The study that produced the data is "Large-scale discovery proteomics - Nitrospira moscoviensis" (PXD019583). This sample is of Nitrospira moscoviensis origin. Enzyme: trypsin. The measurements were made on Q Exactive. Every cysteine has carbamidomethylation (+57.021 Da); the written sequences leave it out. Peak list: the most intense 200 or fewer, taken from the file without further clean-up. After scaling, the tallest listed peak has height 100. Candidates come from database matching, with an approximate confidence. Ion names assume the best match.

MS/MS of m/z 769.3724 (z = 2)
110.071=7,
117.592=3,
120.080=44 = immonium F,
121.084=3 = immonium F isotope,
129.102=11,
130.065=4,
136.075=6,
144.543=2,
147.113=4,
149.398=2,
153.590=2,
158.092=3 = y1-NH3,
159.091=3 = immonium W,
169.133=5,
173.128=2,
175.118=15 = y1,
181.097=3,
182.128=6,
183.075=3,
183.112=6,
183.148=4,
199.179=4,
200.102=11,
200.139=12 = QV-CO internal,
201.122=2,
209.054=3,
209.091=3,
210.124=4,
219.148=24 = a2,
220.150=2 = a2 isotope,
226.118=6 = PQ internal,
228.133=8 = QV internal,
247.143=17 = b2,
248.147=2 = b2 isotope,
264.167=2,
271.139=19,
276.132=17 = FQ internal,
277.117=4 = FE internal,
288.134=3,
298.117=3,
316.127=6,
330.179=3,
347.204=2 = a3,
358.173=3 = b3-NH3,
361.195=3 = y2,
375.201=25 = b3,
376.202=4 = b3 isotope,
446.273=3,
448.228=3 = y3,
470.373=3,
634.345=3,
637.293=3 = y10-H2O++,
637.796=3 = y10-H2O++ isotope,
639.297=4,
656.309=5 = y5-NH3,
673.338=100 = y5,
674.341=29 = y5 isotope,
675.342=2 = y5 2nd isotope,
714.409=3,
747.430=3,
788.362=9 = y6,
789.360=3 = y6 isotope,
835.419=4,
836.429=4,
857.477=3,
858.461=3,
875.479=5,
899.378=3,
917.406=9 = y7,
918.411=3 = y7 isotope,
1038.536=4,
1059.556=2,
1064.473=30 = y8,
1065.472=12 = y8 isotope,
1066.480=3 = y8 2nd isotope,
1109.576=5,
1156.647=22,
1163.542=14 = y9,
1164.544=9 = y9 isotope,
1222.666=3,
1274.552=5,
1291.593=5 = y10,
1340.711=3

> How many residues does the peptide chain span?
It has 12 residues.

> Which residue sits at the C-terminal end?
Arginine, i.e. R.

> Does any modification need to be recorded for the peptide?
No, none to report.

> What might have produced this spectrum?
* VFQVFEDPQSWR, 99%

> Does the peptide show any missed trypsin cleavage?
None were missed.

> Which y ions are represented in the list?
y1, y2, y3, y5, y6, y7, y8, y9 and y10.

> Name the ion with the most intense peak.
The identity of the m/z 673.338 peak is y5: the last 5 residues (PQSWR), charge 1+.

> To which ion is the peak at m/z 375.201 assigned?
The ion at m/z 375.201 is b3, corresponding to the first 3 residues (VFQ), charge 1+.